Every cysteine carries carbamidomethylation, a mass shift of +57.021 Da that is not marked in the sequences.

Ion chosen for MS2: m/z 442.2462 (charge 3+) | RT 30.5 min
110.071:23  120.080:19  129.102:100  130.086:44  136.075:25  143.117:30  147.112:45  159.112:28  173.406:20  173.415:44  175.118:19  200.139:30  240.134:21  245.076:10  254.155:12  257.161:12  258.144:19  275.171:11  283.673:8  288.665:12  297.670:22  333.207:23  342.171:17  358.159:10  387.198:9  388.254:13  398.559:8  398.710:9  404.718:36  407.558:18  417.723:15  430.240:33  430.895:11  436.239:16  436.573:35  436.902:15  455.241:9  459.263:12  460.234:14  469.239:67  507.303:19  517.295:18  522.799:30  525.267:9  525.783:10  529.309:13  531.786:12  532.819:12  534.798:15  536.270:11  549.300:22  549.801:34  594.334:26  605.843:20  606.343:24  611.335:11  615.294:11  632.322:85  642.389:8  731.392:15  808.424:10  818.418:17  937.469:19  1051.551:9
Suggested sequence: NLK[Methyl]HSVDELQK - 85%
Monoisotopic mass: 1323.7147 Da; Matched intensity: 57%; Backbone bonds with an ion: 9 of 10; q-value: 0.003; From protein: Shootin-1 (SHTN1, A0MZ66); Residues: 333-343; Species: Homo sapiens
What each peak is:
147.112	y1+
275.171	y2+
388.254	y3+
517.295	y4+
632.322	y5+
731.392	y6+
818.418	y7+
549.300	y9++
605.843	y10++
507.303	b4+
254.155	b4++
594.334	b5+
297.670	b5++
808.424	b7+
404.718	b7++
937.469	b8+
469.239	b8++
525.783	b9++
129.102	y1-H2O+
130.086	y1-NH3+
257.161	y2-H2O+
258.144	y2-NH3+
615.294	y5-NH3+
288.665	b5-H2O++
460.234	b8-H2O++
200.139	a2+
436.239	p-H2O+++
245.076	internal-DE
358.159	internal-DEL
110.071	Imm-H
606.343	y10++ isotope

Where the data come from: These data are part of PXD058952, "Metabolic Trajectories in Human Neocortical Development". organism=Homo sapiens. Protease: trypsin. These are HCD spectra acquired on Orbitrap Fusion.